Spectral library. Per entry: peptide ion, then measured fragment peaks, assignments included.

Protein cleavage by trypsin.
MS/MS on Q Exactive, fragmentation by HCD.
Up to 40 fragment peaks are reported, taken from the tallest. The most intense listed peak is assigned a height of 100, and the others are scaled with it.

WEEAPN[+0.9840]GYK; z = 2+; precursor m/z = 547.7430
120.081 14
129.102 24 y1-H2O
130.065 44
130.086 19 y1-NH3
132.081 37
136.076 20 immonium Y
142.065 7
147.113 26 y1
159.092 89 immonium W
160.076 10
170.060 100
170.096 8
187.087 6
213.087 14 int(PN[+0.9840])
214.087 6
216.102 51
225.102 19
243.113 8
253.097 13
270.108 22 int(PN[+0.9840]G)
271.108 28
288.135 13 a2
299.103 28
310.176 9 y2
316.129 13 b2
367.198 62 y3
387.166 9
400.150 10
405.177 19
410.136 6
428.144 7
433.172 10 int(PN[+0.9840]GY)
482.224 12 y4
561.266 11
579.277 73 y5
650.314 26 y6
761.344 14 y7-H2O
779.357 22 y7
890.386 13 y8-H2O
908.397 22 y8
Estimated probability: 99%

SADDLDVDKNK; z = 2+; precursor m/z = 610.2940
129.103 56 y1-H2O
130.087 12 y1-NH3
131.082 90 a2
136.076 21
147.113 27 y1
149.046 9
159.077 62 b2
167.056 10
201.124 16 int(DL-CO)
221.085 12
226.119 24
229.119 11 int(DL)
231.061 10 int(DD)
234.145 17
235.145 18
239.095 25
244.129 24 y2-NH3
251.104 9
260.197 12
261.155 29 y2
263.139 16
274.104 17 b3
285.010 27
299.063 29
302.100 9 int(ADD)
344.147 17 int(DDL)
347.230 17
350.172 16
355.070 100
389.131 23 b4
389.250 23 y3
415.036 10
459.175 11 int(DDLD)
473.748 8 y8++
504.278 21 y4
603.350 15 y5
718.376 23 y6
831.462 13 y7
946.489 12 y8
1061.517 22 y9
Estimated probability: 99%

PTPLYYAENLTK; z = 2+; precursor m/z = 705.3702
120.081 94
129.103 100 y1-H2O
130.087 26 y1-NH3
136.076 83 immonium Y
140.071 32
147.113 35 y1
158.081 22
159.092 20
171.113 71 a2
175.120 19
183.149 89
185.165 34
199.109 45 b2
201.123 23
209.094 25
211.144 70
213.160 20
227.103 30
239.139 64
257.151 22
258.148 23
267.133 31
279.135 52
374.206 22 int(PLY)
475.286 20 y4
635.297 19
675.370 30 y6
764.353 24
838.429 37 y7
879.392 19
982.443 18
1001.492 56 y8
1018.501 29
1019.486 34
1020.475 22
1026.455 42
1027.475 22
1114.567 22 y9
1125.521 25
1211.638 33 y10
Estimated probability: 99%